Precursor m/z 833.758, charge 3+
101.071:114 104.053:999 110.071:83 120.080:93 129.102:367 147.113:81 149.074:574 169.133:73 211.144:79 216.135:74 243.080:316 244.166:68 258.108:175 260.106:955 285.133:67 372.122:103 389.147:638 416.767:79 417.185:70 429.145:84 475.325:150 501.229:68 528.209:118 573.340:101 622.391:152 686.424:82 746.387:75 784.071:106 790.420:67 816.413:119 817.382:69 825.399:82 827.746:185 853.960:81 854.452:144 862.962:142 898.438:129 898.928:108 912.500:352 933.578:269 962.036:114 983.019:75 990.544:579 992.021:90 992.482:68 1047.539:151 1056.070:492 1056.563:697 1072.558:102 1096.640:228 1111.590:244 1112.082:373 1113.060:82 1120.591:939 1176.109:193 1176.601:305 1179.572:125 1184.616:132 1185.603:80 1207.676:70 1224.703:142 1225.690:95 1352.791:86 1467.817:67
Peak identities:
147.113,y1
475.325,y4
622.391,y5
416.767,y7^2
933.578,y8
1096.640,y9
1224.703,y10
1352.791,y11
1467.817,y12
862.962,y14^2
912.500,y15^2
962.036,y16^2
990.544,y17^2
1056.070,y18^2
1120.591,y19^2
1184.616,y20^2
260.106,b2
389.147,b3
129.102,y1-H2O
1207.676,y10-NH3
790.420,y13-NH3^2
853.960,y14-H2O^2
854.452,y14-NH3^2
1047.539,y18-NH3^2
1111.590,y19-H2O^2
1112.082,y19-NH3^2
1176.109,y20-NH3^2
243.080,b2-NH3
372.122,b3-NH3
827.746,precursor-H2O^3
211.144,internal PL
216.135,internal SK
258.108,internal QE
501.229,internal QEDK
573.340,internal PLFSK
686.424,internal PLFSKL
101.071,immonium Q
104.053,immonium M
120.080,immonium F
1056.563,y18^2 13C
1176.601,y20-NH3^2 13C
Interpretation: MQEMGVVQEDKQYTPLFSKLK [99%]
Chemical formula: C111H179N27O34S2; Calculated monoisotopic mass: 2498.2549 Da; Explained intensity: 81%; Bond coverage: 16 of 20; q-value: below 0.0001; Protein match: Redoxin domain protein (Amuc_0260, B2UMF4); Protein positions: 392-412; Protein's organism: Akkermansia muciniphila; Precursor neutral mass: 2498.252 Da; Residues the ladder does not order: Q8-E9, P15-L16, S18-L20

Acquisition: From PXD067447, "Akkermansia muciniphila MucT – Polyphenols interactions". The sample was prepared from Akkermansia muciniphila ATCC BAA-835. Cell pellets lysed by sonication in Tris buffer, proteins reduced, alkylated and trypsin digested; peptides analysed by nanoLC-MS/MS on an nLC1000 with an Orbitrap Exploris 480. Digest: trypsin. Tandem mass spectra were obtained on Orbitrap Exploris 480 by means of HCD fragmentation.